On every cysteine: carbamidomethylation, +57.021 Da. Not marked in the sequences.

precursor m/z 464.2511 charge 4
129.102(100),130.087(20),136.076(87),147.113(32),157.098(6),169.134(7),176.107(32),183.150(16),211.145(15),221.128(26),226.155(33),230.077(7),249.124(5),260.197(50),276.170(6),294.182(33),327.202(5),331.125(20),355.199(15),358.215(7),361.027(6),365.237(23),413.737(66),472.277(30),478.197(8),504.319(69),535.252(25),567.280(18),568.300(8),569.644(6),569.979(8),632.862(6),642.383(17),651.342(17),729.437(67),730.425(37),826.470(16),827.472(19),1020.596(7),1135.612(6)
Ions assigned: 147.113: y1+ +K; 294.182: y2+ +F; 504.319: y4+ +PI; 365.237: y6++ +PK; 1020.596: y9+ +AGY; 1135.612: y10+ +D; 569.644: y15+++; 249.124: b2+ +FT; 478.197: b4+ +ND; 129.102: y1-H2O+; 130.087: y1-NH3+; 276.170: y2-H2O+; 221.128: a2+; 331.125: int(TND); 358.215: int(PIF); 136.076: immonium Y; 569.979: y15+++ isotope
Suggested sequence: FTNDIKDAGYPKPIFK
Confidence: 99%
Other contenders: none in contention
Calculated monoisotopic mass: 1852.9723 Da; Mass error: +1.6 ppm; Share of listed intensity explained: 47%; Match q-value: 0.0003; Residues the ladder does not order: N3-D4, I5-K6, A8-Y10, P11-K12, P13-I14

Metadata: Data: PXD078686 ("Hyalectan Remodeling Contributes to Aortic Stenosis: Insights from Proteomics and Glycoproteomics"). Sample organism: Homo sapiens. Sample conditions: material: aortic valve leaflet; extract: 4 M guanidine hydrochloride extract (core matrisome), deglycosylated. The peptides result from digestion with trypsin. Precursors were fragmented using HCD; instrument: Q Exactive HF.